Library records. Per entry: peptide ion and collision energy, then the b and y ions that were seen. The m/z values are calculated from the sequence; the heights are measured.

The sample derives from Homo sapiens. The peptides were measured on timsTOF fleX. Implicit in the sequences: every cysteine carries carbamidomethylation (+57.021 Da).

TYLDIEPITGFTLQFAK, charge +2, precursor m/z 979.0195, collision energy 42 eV
- 606.313	165 <b5>
- 911.499	247 <y8>
- 945.493	302 <b8>
- 1012.546	999 <y9>
- 1046.540	582 <b9>
- 1103.562	121 <b10>
- 1125.630	252 <y10>
- 1222.683	291 <y11>
- 1250.630	269 <b11>
- 1351.726	214 <y12>

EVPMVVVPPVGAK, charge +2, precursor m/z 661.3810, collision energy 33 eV
- 766.482	506 <y8>
- 851.470	519 <b8>
- 865.551	813 <y9>
- 996.591	999 <y10>
- 1093.644	786 <y11>

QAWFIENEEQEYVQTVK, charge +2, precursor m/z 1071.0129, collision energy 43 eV
- 775.377	758 <b6>
- 866.462	413 <y7>
- 889.420	494 <b7>
- 994.520	999 <y8>
- 1018.463	562 <b8>
- 1123.563	459 <y9>
- 1147.505	379 <b9>